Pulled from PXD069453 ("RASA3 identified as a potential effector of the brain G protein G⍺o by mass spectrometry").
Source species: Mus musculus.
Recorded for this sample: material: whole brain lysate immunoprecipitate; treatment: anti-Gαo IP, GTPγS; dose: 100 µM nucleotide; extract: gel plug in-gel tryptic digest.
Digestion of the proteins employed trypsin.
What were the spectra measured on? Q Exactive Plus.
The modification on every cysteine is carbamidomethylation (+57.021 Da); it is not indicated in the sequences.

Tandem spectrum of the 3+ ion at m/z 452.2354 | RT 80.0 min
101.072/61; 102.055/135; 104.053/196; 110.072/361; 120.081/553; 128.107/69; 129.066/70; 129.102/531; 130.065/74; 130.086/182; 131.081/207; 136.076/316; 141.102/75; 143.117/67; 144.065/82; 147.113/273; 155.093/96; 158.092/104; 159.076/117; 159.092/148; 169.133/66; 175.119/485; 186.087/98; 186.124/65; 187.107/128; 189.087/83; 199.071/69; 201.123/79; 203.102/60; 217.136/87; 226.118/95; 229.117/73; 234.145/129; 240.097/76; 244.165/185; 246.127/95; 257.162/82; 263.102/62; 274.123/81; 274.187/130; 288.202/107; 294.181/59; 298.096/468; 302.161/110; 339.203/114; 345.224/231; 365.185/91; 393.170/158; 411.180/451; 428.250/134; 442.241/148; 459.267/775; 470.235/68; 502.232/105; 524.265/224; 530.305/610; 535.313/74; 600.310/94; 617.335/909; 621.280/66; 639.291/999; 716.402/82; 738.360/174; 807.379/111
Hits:
1) HCILDVSANAVR [secure, 99%]
Modifications: only the fixed ones | Elemental formula: C56H95N19O18S | Explained intensity: 62% | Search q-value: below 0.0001 | Species: Mus musculus | Neutral mass: 1353.684 Da
Labelled peaks: 110.072 (immonium H), 131.081 (int(SA-CO)), 158.092 (y1-NH3), 159.076 (int(SA)), 175.119 (y1), 186.087 (int(AN)), 187.107 (int(VS)), 201.123 (int(LD-CO)), 229.117 (int(LD)), 246.127 (int(CI-CO)), 257.162 (y2-NH3), 274.123 (int(CI)), 274.187 (y2), 298.096 (b2), 345.224 (y3), 393.170 (b3-H2O), 411.180 (b3), 442.241 (y4-NH3), 459.267 (y4), 502.232 (int(CILD)), 524.265 (b4), 530.305 (y5), 600.310 (y6-NH3), 617.335 (y6), 621.280 (b5-H2O), 639.291 (b5), 716.402 (y7), 738.360 (b6), 807.379 (b7-H2O)